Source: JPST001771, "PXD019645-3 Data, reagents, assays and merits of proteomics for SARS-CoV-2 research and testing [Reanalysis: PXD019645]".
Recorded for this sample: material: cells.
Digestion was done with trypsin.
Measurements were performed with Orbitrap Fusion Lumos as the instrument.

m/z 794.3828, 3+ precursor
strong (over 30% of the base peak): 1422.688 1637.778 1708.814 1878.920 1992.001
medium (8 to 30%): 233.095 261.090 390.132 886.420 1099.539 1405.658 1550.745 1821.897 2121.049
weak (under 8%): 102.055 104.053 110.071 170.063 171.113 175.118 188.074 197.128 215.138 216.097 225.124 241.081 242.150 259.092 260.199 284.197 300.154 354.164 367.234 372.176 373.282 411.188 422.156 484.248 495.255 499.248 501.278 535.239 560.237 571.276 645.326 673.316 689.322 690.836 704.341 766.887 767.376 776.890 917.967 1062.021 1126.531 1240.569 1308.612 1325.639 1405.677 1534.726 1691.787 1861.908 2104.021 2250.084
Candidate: MEELGLASQPPEGRPC(+57.02)QPQTR
Confidence: 99%
Mods: carbamidomethylation on C16
Elemental formula: C98H161N31O34S2
Theoretical neutral mass: 2380.1264 Da
Precursor error: +0.1 ppm
Explained intensity: 91%
Cleavages seen: 14 of 20
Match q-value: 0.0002
Identified fragments: 175.118 y1; 501.278 y4; 886.420 y7; 1099.539 y9; 1325.639 y11; 1422.688 y12; 1550.745 y13; 1637.778 y14; 1708.814 y15; 1821.897 y16; 1878.920 y17; 1992.001 y18; 2121.049 y19; 2250.084 y20; 261.090 b2; 390.132 b3; 560.237 b5; 673.316 b6; 484.248 y4-NH3; 1308.612 y11-NH3; 1405.658 y12-NH3; 1691.787 y15-NH3; 1861.908 y17-NH3; 2104.021 y19-NH3; 233.095 a2; 645.326 a6; 171.113 int. LG; 216.097 int. SQ; 241.081 int. EE-H2O; 242.150 int. GLA; 259.092 int. EE; 284.197 int. LGL; 300.154 int. ELG; 354.164 int. EEL-H2O; 372.176 int. EEL; 102.055 immonium E; 104.053 immonium M